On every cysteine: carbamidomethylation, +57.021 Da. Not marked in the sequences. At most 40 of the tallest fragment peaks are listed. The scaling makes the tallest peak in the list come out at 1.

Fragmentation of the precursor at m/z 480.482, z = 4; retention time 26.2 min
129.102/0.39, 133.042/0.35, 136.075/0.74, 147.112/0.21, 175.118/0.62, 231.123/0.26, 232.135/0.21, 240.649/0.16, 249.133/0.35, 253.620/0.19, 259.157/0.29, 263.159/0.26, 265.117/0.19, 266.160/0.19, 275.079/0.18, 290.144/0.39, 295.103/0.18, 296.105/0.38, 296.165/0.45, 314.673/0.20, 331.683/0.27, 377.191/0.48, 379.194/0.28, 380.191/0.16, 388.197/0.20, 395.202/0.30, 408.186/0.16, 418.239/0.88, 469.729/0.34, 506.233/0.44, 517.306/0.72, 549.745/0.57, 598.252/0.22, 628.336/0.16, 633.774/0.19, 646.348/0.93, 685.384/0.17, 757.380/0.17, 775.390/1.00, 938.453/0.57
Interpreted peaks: y1 (175.118); y2 (290.144); y3 (418.239); y4 (517.306); y4++ (259.157); y5 (646.348); y6 (775.390); y6++ (388.197); y7 (938.453); y7++ (469.729); y8++ (549.745); b2 (266.160); b3 (395.202); y5-H2O (628.336); y5-H2O++ (314.673); y6-H2O (757.380); y6-H2O++ (379.194); y9-NH3++ (598.252); y10-NH3++ (633.774); b2-NH3 (249.133); b3-H2O (377.191); int(NC) (275.079); int(HEL) (380.191); Imm-C(cam) (133.042); Imm-Y (136.075)
Suggested sequence: KHELQANCYEEVKDR, probability 0.99
Modified residues: only the fixed ones; Chemical formula: C80H127N25O28S; Calculated monoisotopic mass: 1917.9003 Da; Backbone bonds with an ion: 10 of 14; Protein's organism: Homo sapiens; Measured neutral mass: 1917.899 Da; Order not fixed by the main ion series: K1-H2, L4-N7

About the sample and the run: Species sampled: Homo sapiens. Sample details: clinical group: histologically normal; time: fetal; material: liver; extract: basic reversed-phase peptide fractionation; method: basic reversed-phase fractionation, LTQ Orbitrap Elite; fraction: 03. Note that fragmentation was by HCD.